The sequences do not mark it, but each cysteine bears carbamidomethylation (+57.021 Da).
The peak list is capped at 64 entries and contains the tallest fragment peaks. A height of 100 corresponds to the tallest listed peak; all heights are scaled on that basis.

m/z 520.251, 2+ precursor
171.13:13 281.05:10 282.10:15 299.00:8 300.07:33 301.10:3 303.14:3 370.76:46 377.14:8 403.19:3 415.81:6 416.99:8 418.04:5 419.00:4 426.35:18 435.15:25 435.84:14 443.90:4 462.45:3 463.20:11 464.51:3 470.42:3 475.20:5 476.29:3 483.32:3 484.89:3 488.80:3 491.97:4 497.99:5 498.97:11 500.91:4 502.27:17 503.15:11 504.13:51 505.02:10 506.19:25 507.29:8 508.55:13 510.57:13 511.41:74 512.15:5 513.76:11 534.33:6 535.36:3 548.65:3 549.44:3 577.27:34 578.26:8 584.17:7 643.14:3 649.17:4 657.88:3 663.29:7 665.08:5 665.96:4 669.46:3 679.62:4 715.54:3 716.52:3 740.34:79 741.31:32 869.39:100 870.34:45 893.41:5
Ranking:
1. GIEYAETEK (prob. 0.99)
Molecular formula: C45H70N10O18
Calculated mass: 1038.4870 Da
Intensity explained: 66%
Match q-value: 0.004
Protein's organism: Ceratopteris richardii
Neutral mass: 1038.487 Da
Fragment matches: 869.39 (y7), 740.34 (y6), 511.41 (precursor-18^2+), 370.76 (y6^2+), 870.34 (y7 isotope), 577.27 (y5), 300.07 (b3), 741.31 (y6 isotope), 435.15 (y7^2+ or a4), 506.19 (y4), 426.35 (y7-18^2+), 282.10 (b3-18), 171.13 (b2), 463.20 (b4), 578.26 (y5 isotope), 377.14 (y3), 507.29 (y4 isotope), 663.29 (b6), 534.33 (b5), 893.41 (b8)

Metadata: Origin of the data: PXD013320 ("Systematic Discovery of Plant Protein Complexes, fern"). Sample from Ceratopteris richardii. The proteins were cleaved with trypsin. The instrument in this experiment was Orbitrap Fusion. Fragment masses are of low resolution, good to about 0.5 m/z.